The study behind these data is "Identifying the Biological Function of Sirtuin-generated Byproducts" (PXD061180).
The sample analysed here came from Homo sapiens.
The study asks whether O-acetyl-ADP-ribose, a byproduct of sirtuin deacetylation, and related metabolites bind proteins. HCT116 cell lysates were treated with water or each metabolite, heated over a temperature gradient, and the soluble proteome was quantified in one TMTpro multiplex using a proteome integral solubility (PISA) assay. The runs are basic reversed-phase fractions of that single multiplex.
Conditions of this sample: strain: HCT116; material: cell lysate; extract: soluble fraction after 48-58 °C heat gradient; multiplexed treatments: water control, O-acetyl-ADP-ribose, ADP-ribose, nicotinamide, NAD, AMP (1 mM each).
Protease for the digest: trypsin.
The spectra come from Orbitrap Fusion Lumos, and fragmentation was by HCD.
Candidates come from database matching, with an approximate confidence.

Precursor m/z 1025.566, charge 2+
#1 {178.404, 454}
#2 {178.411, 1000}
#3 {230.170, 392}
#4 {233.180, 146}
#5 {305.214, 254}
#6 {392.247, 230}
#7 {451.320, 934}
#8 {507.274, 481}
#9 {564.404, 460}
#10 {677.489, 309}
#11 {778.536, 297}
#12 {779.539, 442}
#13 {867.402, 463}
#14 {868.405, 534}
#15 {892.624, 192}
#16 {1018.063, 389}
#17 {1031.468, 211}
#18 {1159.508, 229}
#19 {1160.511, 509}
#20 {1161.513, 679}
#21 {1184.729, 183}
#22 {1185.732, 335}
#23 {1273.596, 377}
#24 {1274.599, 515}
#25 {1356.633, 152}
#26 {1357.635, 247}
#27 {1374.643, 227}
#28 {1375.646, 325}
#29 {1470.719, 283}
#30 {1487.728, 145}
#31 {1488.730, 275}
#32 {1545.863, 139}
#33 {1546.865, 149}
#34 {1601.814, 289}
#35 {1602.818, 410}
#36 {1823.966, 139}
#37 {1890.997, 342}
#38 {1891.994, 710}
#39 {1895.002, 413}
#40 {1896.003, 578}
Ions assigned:
ion	m/z
tag ion	305.214
b(1)	392.247
y(1)	451.320
b(2)	507.274
y(2)	564.404
y(3)	677.489
y(4)	778.536
b(6)	867.402
b(8)	1159.508
Call: [+304.2071]-SDTSGDYEITLLK[+304.2071]
Certainty: near certain, 99%
Other possibilities: none
Modified residues: a TMTpro tag on the N-terminus and a TMTpro tag on K13
Molecular formula: C78[13C]14H150N16[15N]4O31
Matched intensity: 25%
Species: Homo sapiens
Neutral mass: 2049.117 Da
Residues whose order the peaks leave open: T3-D6, Y7-E8